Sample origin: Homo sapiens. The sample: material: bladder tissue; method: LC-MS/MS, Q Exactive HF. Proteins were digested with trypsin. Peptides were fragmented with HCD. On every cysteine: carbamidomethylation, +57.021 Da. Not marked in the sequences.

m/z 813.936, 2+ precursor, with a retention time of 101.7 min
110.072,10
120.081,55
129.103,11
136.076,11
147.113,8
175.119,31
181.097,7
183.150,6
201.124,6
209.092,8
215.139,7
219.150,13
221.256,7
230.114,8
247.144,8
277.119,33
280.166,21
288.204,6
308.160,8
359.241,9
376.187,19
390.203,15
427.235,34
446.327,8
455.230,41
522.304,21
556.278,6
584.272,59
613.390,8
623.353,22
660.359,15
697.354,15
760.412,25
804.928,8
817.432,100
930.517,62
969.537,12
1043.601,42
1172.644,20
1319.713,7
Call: (pyro)-QPVFELLGHTYAIR
Match probability: 0.99
Molecular formula: C77H115N19O20; Calculated mass: 1625.8566 Da; Explained intensity: 90%; Bond coverage: 12 of 13; Source protein: Peroxisomal targeting signal 2 receptor (PEX7, O00628); Position in protein: 233-246; Species: Homo sapiens; Residues whose order the peaks leave open: Q1-P2
What each peak is:
175.119: y1
288.204: y2
359.241: y3
522.304: y4
623.353: y5
760.412: y6
817.432: y7
930.517: y8
1043.601: y9
1172.644: y10
1319.713: y11
660.359: y11++
209.092: b2
308.160: b3
455.230: b4
584.272: b5
697.354: b6
181.097: a2
280.166: a3
427.235: a4
556.278: a5
804.928: p-H2O++
219.150: VF-CO internal
247.144: VF internal
277.119: FE internal
376.187: VFE internal
390.203: FEL internal
110.072: immonium H
120.081: immonium F
136.076: immonium Y